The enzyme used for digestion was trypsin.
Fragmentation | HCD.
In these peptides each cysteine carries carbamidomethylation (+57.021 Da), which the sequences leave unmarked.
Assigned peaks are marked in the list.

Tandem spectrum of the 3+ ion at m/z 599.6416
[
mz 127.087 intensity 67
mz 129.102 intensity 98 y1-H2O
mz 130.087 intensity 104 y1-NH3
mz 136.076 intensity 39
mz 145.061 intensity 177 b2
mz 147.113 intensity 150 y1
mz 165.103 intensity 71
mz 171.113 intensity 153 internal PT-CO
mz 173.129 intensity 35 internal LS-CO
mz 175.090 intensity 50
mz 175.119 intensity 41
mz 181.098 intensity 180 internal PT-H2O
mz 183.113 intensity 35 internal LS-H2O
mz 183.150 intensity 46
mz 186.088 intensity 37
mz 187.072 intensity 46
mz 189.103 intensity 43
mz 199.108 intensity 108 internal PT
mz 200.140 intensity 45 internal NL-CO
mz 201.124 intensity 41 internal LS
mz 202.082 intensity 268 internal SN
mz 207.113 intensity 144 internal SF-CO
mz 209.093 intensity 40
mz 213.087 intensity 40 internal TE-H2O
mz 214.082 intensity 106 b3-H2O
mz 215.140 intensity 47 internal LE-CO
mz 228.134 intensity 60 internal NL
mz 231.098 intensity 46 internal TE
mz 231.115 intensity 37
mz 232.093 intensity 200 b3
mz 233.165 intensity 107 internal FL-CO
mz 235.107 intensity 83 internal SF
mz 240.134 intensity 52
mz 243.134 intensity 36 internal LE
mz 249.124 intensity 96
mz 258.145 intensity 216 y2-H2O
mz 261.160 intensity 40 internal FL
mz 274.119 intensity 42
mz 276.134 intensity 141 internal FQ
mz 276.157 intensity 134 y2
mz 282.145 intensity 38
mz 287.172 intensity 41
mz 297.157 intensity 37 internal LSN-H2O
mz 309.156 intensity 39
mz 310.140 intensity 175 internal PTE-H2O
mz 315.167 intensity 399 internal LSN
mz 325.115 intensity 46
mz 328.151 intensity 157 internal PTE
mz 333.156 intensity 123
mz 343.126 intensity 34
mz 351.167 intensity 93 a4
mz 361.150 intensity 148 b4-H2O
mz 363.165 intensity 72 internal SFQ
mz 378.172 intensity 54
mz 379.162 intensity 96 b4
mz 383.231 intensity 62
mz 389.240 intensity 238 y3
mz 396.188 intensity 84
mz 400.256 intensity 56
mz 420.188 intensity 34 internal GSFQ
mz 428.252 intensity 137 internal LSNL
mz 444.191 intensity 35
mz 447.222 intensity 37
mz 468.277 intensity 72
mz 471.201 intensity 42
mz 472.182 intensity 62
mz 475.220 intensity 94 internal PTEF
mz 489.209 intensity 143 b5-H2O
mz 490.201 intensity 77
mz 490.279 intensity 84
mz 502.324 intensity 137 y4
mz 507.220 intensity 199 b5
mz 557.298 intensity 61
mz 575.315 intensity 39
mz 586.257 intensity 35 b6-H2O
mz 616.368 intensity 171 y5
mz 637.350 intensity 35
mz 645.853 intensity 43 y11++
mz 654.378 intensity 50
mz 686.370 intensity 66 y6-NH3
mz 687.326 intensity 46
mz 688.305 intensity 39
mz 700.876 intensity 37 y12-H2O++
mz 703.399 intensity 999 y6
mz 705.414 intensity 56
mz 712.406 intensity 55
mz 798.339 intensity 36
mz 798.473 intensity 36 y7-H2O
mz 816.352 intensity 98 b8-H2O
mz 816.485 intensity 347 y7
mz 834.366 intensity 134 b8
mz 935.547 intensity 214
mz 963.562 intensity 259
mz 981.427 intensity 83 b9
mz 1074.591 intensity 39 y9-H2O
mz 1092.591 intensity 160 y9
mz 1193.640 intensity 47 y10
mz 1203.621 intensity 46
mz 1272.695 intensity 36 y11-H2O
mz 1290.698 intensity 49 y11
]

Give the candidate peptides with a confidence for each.
SGSFQPTEFLSNLLEK (firm, 99%)

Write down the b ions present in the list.
b2, b3, b4, b5, b8 and b9.

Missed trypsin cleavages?
None were missed.